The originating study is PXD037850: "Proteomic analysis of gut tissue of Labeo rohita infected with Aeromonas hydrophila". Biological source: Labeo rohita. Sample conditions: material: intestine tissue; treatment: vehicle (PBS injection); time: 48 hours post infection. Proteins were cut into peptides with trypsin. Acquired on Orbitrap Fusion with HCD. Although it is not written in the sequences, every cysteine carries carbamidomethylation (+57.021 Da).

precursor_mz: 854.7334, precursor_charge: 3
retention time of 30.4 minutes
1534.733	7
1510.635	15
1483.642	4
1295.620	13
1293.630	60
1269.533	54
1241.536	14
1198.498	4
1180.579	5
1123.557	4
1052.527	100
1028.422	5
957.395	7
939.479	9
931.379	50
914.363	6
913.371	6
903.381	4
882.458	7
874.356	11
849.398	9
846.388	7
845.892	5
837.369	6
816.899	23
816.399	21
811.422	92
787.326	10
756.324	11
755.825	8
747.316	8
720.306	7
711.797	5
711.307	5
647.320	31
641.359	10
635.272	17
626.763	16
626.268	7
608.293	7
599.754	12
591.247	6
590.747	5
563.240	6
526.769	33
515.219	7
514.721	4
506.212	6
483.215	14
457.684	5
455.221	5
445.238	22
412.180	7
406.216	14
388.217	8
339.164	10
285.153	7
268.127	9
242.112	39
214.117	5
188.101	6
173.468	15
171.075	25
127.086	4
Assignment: GDRGETGNSGPP[+15.9949]GAP[+15.9949]GAP[+15.9949]GAP[+15.9949]GPVGPSGK
Conf.: moderate, 70%
Could also be: none in contention
Measured neutral mass: 2561.178 Da
Identified fragments:
171.075  int(P[+15.9949]G)
214.117  y(5)-H2O^2+
242.112  int(SGP)
268.127  int(GPP[+15.9949])
339.164  int(PP[+15.9949]GA)
388.217  y(4)
406.216  y(9)^2+
412.180  int(P[+15.9949]GAP[+15.9949]G)
445.238  y(5)
457.684  b(10)-NH3^2+
483.215  int(P[+15.9949]GAP[+15.9949]GA)
506.212  b(11)-NH3^2+
514.721  b(11)^2+
515.219  b(5)
526.769  y(12)^2+
590.747  b(13)-H2O^2+
591.247  b(13)-NH3^2+
599.754  b(13)^2+
626.268  b(14)-H2O^2+
626.763  b(14)-NH3^2+
635.272  b(14)^2+
641.359  y(7)
647.320  y(15)^2+
711.307  b(16)-H2O^2+
711.797  b(16)-NH3^2+
720.306  b(16)^2+
747.316  b(17)-NH3^2+
755.825  b(17)^2+
756.324  b(17)^2+ M+1
787.326  b(8)
811.422  y(9)
816.399  y(19)^2+
816.899  y(19)^2+ M+1
874.356  b(9)
882.458  y(10)
903.381  a(10)
913.371  b(10)-H2O
914.363  b(10)-NH3
931.379  b(10)
939.479  y(11)
1028.422  b(11)
1052.527  y(12)
1123.557  y(13)
1180.579  y(14)
1198.498  b(13)
1241.536  a(14)
1269.533  b(14)
1293.630  y(15)
1510.635  b(17)
1534.733  y(18)